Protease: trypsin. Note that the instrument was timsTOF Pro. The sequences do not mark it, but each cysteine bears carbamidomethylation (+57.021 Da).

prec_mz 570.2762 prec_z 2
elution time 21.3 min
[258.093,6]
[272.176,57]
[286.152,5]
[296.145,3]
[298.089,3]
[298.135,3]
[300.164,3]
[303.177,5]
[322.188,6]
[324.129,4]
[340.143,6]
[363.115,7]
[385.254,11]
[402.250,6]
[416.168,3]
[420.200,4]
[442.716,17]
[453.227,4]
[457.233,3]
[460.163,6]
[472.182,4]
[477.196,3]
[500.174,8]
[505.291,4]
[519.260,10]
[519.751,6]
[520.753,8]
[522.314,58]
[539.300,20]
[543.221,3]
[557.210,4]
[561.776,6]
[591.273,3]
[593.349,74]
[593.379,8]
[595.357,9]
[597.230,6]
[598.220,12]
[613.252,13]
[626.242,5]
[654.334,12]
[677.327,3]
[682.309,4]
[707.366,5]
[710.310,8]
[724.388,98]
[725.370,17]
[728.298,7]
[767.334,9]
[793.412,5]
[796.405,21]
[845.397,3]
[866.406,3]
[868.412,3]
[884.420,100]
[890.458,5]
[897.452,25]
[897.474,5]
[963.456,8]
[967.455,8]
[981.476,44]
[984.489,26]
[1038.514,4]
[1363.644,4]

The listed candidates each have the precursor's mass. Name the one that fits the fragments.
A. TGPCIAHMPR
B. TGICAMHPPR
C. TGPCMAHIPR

The answer is C. b and y ions that find a matching peak: 8 for A, 4 for B and 11 for C.

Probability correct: 99%
Assignments: int PC 258.093, y2+ 272.176, int AHI 322.188, int MAH 340.143, int CMA 363.115, y3+ 385.254, b4+ 416.168, y7++ 442.716, int MAHI 453.227, int CMAH 500.174, y4-NH3+ 505.291, y9++ 519.751, y4+ 522.314, y5+ 593.349, int PCMAH 597.230, y6-NH3+ 707.366, int PCMAHI 710.310, y6+ 724.388, y7+ 884.420, y8+ 981.476, y9+ 1038.514